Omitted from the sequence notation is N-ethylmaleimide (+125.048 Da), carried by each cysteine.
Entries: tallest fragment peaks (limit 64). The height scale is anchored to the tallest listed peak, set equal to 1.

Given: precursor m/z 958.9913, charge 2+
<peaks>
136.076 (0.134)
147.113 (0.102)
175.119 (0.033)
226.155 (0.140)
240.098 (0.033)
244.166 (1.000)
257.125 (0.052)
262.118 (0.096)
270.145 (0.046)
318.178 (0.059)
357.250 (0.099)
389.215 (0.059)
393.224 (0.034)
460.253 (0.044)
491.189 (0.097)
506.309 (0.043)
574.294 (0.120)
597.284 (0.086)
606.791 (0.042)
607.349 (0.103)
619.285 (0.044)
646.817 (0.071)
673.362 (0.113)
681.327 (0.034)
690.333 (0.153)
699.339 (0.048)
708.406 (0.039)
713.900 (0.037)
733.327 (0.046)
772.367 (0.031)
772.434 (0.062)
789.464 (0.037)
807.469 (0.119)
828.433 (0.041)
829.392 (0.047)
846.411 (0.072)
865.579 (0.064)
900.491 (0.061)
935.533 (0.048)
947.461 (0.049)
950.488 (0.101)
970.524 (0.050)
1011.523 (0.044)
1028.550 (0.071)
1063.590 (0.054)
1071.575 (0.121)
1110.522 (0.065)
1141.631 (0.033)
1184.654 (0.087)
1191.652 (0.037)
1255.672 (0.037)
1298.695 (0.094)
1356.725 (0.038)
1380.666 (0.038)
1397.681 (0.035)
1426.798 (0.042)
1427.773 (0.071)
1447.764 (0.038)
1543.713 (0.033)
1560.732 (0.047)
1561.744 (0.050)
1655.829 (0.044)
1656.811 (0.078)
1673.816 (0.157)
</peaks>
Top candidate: FNNDKNLTYTVSYIPK
Est. probability: 0.99
Elemental formula: C88H133N21O27; Theoretical neutral mass: 1915.9680 Da; Precursor mass error: +0.0 ppm; Intensity explained: 66%; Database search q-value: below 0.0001; Protein: Filamin-A (cher, Q9VEN1); Position in protein: 307-322; Taxon: Drosophila melanogaster; Residues whose order the peaks leave open: F1-N2, N3-D4, T10-V11
Peak annotations: [(136.08, "immonium Y"), (147.11, "y1"), (226.16, "y2-H2O"), (244.17, "y2"), (262.12, "b2"), (357.25, "y3"), (491.19, "b4"), (597.28, "b10-H2O(2+)"), (607.35, "y5"), (619.29, "b5"), (646.82, "b11-H2O(2+)"), (690.33, "b12-H2O(2+)"), (699.34, "b12(2+)"), (713.90, "y12(2+)"), (733.33, "b6"), (807.47, "y7"), (828.43, "y14(2+)"), (829.39, "b7-NH3"), (846.41, "b7"), (947.46, "b8"), (970.52, "y8"), (1071.58, "y9"), (1110.52, "b9"), (1184.65, "y10"), (1298.70, "y11"), (1397.68, "b12"), (1426.80, "y12"), (1543.71, "b13-NH3"), (1560.73, "b13"), (1561.74, "b13 13C"), (1673.82, "b14")]

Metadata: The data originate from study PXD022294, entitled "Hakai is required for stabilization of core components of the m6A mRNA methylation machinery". The sample originates from Drosophila melanogaster. Sample conditions: strain: S2R+; material: cells; genotype: control knockdown (lacZ dsRNA). The peptides come from proteins digested with trypsin. Mass spectrometer Q Exactive Plus, fragmentation HCD.